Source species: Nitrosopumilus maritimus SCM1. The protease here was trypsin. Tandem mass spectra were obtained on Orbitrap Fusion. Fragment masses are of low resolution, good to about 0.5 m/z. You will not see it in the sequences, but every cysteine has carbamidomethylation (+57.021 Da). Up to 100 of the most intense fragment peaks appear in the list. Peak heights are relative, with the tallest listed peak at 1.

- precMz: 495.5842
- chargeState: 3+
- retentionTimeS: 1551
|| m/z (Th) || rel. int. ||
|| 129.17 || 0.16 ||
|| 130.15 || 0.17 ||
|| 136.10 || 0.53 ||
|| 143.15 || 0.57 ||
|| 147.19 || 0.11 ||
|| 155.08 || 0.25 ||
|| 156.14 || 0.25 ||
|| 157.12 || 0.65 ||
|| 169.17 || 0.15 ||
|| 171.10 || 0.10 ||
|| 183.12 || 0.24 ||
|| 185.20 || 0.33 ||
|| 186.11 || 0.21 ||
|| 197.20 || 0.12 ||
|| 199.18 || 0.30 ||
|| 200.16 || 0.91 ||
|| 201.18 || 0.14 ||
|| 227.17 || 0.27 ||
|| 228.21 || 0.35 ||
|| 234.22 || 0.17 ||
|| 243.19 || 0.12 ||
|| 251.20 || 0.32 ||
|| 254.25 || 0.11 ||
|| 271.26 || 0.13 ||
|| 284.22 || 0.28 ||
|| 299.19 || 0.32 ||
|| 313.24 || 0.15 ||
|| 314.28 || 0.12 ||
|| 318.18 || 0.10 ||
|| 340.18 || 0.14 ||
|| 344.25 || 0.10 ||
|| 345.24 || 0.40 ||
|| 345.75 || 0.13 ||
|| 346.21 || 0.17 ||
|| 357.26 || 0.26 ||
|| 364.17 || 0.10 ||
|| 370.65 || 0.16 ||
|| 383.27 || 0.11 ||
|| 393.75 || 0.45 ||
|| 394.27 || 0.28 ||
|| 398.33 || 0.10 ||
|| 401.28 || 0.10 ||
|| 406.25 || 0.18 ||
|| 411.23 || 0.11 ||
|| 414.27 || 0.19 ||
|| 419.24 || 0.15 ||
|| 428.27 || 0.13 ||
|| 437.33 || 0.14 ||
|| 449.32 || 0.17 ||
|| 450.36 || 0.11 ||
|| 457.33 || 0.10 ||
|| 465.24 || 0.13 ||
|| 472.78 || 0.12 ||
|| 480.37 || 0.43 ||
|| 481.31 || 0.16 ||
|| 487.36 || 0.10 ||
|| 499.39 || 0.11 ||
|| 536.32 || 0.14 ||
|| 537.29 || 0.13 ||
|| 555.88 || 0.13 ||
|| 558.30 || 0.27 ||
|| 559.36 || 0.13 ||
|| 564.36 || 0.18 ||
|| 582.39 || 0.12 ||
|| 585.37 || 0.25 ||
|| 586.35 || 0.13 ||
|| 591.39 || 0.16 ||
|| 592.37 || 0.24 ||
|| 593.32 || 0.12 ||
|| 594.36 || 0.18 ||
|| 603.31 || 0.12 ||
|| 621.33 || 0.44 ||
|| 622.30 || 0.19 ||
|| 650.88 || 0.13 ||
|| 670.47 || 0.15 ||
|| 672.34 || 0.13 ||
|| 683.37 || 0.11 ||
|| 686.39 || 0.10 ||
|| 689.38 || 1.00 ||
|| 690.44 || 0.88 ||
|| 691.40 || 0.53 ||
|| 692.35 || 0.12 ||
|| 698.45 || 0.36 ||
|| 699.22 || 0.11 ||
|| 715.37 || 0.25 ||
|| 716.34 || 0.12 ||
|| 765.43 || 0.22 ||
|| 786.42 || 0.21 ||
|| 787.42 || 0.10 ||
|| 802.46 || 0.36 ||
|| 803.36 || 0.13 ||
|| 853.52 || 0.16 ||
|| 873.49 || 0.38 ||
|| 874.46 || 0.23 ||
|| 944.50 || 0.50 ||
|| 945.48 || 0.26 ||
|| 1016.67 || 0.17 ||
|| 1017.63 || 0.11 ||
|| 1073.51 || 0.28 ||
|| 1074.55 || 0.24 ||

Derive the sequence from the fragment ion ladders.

The precursor is at m/z 495.5842, its charge is 3+, and its neutral mass is 1483.731 Da.

y ladder (C-terminus first), start = water + proton (19.018):
y1 147.19: +128.17 = K/Q
y2 284.22: +137.03 = H
y3 398.33: +114.11 = N
y4 558.30: +159.97 = C(+57.02)
y5 689.38: +131.08 = M
y6 802.46: +113.08 = L/I
y7 873.49: +71.03 = A
y8 944.50: +71.01 = A
y9 1073.51: +129.01 = E
Last y ion to MH+: 411.23 = unidentified residues

With a proton (1.007) as the starting point, the b ladder from the N-terminus reads:
b2 185.20: +184.19 = a gap (could be A + L/I, or P + S, in either order)
b3 299.19: +113.99 = N
b? 683.37: +384.18 = unidentified residues

Between the cleavages of b 299.19 and y 1073.51, by the precursor mass: 113.05 = L/I

Partial sequence: <184.19>NLEAALMCNH(K/Q). Each L may be isoleucine.

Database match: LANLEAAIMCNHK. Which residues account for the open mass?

The gap of 184.19 is LA, calculated 184.121.
Peptide mass: 1483.728 Da (calculated).

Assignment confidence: secure, 99%
Explained peaks: 147.19 -> y1, 284.22 -> y2, 398.33 -> y3, 558.30 -> y4, 689.38 -> y5, 345.24 -> y5²⁺, 802.46 -> y6, 873.49 -> y7, 437.33 -> y7²⁺, 944.50 -> y8, 472.78 -> y8²⁺, 1073.51 -> y9, 650.88 -> y11²⁺, 686.39 -> y12²⁺, 185.20 -> b2, 299.19 -> b3, 683.37 -> b7, 129.17 -> y1-H2O, 130.15 -> y1-NH3, 672.34 -> y5-NH3, 394.27 -> b4-H2O, 157.12 -> a2, 559.36 -> y4 isotope, 803.36 -> y6 isotope, 874.46 -> y7 isotope, 945.48 -> y8 isotope